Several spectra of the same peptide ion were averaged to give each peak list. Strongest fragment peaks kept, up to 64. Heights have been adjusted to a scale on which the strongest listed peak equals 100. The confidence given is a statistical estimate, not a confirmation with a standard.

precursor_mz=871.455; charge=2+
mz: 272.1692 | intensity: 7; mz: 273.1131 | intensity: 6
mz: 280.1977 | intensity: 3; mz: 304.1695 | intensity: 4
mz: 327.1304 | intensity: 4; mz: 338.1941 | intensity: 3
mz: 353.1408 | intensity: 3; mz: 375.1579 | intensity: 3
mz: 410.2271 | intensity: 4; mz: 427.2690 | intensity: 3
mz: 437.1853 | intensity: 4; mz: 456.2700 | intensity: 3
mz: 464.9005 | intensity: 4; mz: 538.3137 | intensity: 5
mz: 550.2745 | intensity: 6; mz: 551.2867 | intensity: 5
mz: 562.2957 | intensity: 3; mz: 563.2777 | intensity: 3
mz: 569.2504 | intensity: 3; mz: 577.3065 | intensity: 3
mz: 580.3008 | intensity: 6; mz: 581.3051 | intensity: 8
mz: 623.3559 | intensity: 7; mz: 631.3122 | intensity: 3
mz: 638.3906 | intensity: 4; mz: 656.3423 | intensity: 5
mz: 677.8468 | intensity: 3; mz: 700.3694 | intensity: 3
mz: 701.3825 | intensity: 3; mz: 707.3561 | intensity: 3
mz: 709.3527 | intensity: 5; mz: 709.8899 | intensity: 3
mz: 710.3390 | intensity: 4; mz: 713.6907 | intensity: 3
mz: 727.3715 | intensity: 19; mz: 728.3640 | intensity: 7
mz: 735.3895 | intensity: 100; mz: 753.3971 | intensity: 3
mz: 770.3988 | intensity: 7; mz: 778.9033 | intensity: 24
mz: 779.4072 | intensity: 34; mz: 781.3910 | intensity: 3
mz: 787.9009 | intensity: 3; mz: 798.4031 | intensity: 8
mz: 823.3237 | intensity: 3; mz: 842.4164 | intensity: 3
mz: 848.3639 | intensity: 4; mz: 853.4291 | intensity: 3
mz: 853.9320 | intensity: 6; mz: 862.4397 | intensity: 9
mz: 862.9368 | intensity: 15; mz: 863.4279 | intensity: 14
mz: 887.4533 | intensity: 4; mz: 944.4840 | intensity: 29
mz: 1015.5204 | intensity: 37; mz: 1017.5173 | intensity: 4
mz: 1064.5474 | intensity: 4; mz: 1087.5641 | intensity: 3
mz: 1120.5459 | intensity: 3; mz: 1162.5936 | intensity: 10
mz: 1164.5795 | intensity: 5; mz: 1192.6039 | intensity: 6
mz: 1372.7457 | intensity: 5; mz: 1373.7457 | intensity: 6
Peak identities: y2 (272.1692), b3 (273.1131), b4-NH3 (353.1408), b6-H2O (562.2957), b6-NH3 (563.2777), b6 (580.3008), y5 (623.3559), y12-H2O^2 (677.8468), b7-H2O (709.3527), b7-NH3 (710.3390), b7 (727.3715), b7+i (728.3640), y13^2 (735.3895), y14-NH3^2 (770.3988), y14^2 (778.9033), y14^2+i (779.4072), b8-NH3 (781.3910), b8 (798.4031), parent-H2O^2 (862.4397), parent-NH3^2 (862.9368), parent-NH3^2+i (863.4279), y7 (887.4533), y8 (944.4840), y9 (1015.5204), y10 (1162.5936), y12 (1372.7457), y12+i (1373.7457)
Putative peptide: ANSPPLFAGTYTLHPR
Confidence: 99%
Mods: none
Explained intensity: 73%
Backbone bonds with an ion: 9 of 15

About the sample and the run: Organism(s): Zea mays. Fragmentation technique: CID.